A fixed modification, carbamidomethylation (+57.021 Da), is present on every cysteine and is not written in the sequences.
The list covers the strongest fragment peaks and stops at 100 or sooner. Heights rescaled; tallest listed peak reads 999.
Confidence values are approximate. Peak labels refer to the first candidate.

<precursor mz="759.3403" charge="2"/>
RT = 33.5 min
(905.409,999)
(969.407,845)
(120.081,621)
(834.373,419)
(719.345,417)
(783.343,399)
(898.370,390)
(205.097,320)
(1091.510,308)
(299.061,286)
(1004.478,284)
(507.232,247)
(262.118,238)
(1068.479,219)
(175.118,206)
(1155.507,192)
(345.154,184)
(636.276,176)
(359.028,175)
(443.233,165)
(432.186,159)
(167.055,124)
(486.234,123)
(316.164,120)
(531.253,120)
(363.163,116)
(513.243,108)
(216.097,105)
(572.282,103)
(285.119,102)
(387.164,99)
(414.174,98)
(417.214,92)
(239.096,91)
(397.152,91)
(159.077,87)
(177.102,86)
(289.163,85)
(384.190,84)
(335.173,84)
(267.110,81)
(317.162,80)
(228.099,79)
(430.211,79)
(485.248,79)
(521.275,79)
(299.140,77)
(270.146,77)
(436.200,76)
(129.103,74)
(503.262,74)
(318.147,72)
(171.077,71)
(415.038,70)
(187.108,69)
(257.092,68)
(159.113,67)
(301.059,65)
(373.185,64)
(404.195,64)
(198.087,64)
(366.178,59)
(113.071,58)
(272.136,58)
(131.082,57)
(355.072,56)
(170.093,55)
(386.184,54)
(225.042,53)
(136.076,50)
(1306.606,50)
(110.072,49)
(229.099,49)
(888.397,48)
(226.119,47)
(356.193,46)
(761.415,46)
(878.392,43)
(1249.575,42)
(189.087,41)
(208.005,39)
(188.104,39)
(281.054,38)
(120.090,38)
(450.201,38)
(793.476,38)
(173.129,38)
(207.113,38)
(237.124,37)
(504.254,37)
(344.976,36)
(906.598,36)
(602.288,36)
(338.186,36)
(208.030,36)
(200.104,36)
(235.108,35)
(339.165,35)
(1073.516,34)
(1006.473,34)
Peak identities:
905.409,y8-CH4SO
969.407,y8
120.081,imm(F)
834.373,y7-CH4SO
719.345,y6-CH4SO
783.343,y6
898.370,y7
205.097,b2
1091.510,y10-CH4SO
1004.478,y9-CH4SO
507.232,y4
262.118,b3
1068.479,y9
175.118,y1
1155.507,y10
345.154,b4-H2O
636.276,y5
443.233,y4-CH4SO
432.186,b5-H2O
531.253,b6-H2O
363.163,b4
216.097,internal-GGT
177.102,a2
289.163,y2
335.173,a4
436.200,y3
198.087,internal-GGT-H2O
272.136,y2-NH3
1306.606,y13-CH4SO
1249.575,y12-CH4SO
450.201,b5
602.288,b7-H2O
Candidate: FGGTSVADFEAM[+15.9949]NR (near certain, 99%)
Precursor mass error: +2.9 ppm; Intensity explained: 63%; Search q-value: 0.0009

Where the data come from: Digestion of the proteins employed trypsin. Instrument used: Q Exactive. Fragmentation used: HCD.